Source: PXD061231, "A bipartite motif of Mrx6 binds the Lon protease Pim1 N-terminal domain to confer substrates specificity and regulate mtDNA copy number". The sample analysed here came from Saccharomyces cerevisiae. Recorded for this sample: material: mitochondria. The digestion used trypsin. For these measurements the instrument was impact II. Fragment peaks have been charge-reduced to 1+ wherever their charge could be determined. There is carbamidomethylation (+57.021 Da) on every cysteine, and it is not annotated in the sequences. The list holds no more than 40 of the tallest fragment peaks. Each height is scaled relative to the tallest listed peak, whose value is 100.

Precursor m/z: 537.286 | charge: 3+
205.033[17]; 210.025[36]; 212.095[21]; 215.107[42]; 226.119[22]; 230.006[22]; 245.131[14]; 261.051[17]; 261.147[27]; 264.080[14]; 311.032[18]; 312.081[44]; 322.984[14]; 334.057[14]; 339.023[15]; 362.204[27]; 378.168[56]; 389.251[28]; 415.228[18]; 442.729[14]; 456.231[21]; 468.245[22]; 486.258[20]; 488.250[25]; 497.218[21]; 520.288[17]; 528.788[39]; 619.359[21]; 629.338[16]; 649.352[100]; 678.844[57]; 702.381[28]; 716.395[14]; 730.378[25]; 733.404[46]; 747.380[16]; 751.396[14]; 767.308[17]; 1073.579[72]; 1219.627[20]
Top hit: KIDEPFFNVMLTR (high, 99%)
Chemical formula: C74H116N18O20S
Matched intensity: 19%
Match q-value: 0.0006
From protein: RNA-binding protein RMD9, mitochondrial (RMD9, P53140)
Protein positions: 441-453
Neutral mass: 1608.836 Da
Order taken from the database: K1-E4, P5-F6, L11-R13
Annotation: {"733.404": "y6", "702.381": "a6", "389.251": "y3", "730.378": "b6", "468.245": "b4-H2O", "619.359": "y5", "486.258": "b4", "520.288": "y4"}